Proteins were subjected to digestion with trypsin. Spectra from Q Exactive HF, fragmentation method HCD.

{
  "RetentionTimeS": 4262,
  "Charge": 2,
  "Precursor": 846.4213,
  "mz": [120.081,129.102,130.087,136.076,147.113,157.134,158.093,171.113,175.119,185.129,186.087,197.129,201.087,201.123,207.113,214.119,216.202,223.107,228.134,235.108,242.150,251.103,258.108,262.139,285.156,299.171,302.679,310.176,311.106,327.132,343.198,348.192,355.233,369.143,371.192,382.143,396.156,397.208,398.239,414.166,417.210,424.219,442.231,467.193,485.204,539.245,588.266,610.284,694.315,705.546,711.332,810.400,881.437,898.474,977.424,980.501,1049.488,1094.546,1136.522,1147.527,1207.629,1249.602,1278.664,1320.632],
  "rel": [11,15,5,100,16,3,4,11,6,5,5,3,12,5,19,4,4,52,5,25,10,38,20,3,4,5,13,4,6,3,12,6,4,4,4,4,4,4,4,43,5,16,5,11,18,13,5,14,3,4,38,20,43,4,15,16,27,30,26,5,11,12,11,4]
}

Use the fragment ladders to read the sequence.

From precursor m/z 846.4213 and charge 2+, the neutral mass comes to 1690.828 Da.

y series, reading in from the C-terminus, initial value water plus a proton (19.018):
y1 147.113: +128.095 = K
y2 310.176: +163.063 = Y
y3 424.219: +114.043 = N
y4 539.245: +115.026 = D
y5 610.284: +71.039 = A
y6 711.332: +101.048 = T
y7 810.400: +99.068 = V
y8 881.437: +71.037 = A
y9 980.501: +99.064 = V
y10 1094.546: +114.045 = N
y11 1207.629: +113.083 = L/I
y12 1278.664: +71.035 = A
Interval from the last y ion to the full peptide (MH+): 413.17 = an unresolved gap

The b ions, taken from the N-terminus, build up from a proton (1.007):
b2 251.103: +250.096 = tentatively C + F, or S + Y, order unknown
b3 414.166: +163.063 = Y
b4 485.204: +71.038 = A

The steps fix <250.096>YALNVAVTADNYK, where a mass stands for residues that they leave open. Each L may be isoleucine.

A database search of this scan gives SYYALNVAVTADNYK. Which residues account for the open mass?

The gap of 250.096 is SY, calculated 250.095.
The whole peptide comes to 1690.820 Da, against 1690.828 measured.

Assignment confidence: 0.99
Matched peaks: 129.10 -> y1-18 | 130.09 -> y1-17 | 136.08 -> imm(Y) | 147.11 -> y1 | 157.13 -> internal AL-28 | 171.11 -> internal VA | 185.13 -> internal AL | 201.12 -> internal VT | 207.11 -> internal YA-28 | 214.12 -> internal NV | 223.11 -> a2 | 228.13 -> internal LN | 235.11 -> internal YA | 251.10 -> b2 | 285.16 -> internal NVA | 299.17 -> internal ALN | 310.18 -> y2 | 327.13 -> internal YY | 343.20 -> internal AVTA | 348.19 -> internal YAL | 396.16 -> b3-18 | 398.24 -> internal ALNV | 414.17 -> b3 | 424.22 -> y3 | 467.19 -> b4-18 | 485.20 -> b4 | 539.25 -> y4 | 610.28 -> y5 | 694.32 -> b6-18 | 711.33 -> y6 | 810.40 -> y7 | 881.44 -> y8 | 980.50 -> y9 | 1094.55 -> y10 | 1207.63 -> y11 | 1278.66 -> y12